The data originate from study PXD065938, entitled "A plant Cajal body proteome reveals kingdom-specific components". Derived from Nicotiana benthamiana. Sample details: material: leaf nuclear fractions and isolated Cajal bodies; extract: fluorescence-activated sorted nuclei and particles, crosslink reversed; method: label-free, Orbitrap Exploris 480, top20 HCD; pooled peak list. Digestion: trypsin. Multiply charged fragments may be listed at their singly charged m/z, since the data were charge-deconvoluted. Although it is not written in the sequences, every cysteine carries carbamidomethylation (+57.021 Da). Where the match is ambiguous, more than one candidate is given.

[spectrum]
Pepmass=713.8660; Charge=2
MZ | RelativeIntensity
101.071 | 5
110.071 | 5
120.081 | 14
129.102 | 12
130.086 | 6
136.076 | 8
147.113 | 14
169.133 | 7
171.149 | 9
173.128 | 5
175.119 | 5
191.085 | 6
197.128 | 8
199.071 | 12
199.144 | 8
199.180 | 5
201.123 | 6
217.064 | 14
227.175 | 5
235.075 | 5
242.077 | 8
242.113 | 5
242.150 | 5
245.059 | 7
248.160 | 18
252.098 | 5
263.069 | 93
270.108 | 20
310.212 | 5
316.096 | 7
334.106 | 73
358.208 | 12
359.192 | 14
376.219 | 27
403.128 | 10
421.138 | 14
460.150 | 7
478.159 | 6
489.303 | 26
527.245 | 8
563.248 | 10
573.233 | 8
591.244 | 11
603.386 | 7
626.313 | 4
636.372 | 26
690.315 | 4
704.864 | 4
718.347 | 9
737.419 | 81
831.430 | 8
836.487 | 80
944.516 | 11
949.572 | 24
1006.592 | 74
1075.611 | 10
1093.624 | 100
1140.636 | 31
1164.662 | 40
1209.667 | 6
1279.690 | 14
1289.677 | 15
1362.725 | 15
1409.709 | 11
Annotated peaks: 147.113 y1 +K, 248.160 y2 +T, 376.219 y3 +Q, 489.303 y4 +L, 636.372 y5 +F, 737.419 y6 +T, 836.487 y7 +V, 949.572 y8 +L, 1006.592 y9 +G, 1093.624 y10 +S, 1164.662 y11 +A, 1279.690 y12 +D, 263.069 b2 +M(ox)D, 334.106 b3 +A, 421.138 b4 +S, 478.159 b5 +G, 591.244 b6 +L, 690.315 b7 +V, 129.102 y1-H2O, 130.086 y1-NH3, 358.208 y3-H2O, 359.192 y3-NH3, 1075.611 y10-H2O, 199.071 b2-CH4SO, 245.059 b2-H2O, 270.108 b3-CH4SO, 316.096 b3-H2O, 403.128 b4-H2O, 460.150 b5-H2O, 527.245 b6-CH4SO, 573.233 b6-H2O, 626.313 b7-CH4SO, 235.075 a2, 563.248 a6, 704.864 precursor-H2O 2+, 173.128 internal VT-CO, 201.123 internal VT, 242.150 internal LQ, 101.071 immonium Q, 120.081 immonium F
Top candidate: M(ox)DASGLVTFLQTK (prob. 0.99)
Modified residues: oxidation on M1; Chemical formula: C62H103N15O21S; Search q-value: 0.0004; Neutral mass: 1425.717 Da; Order not shown by the fragments: none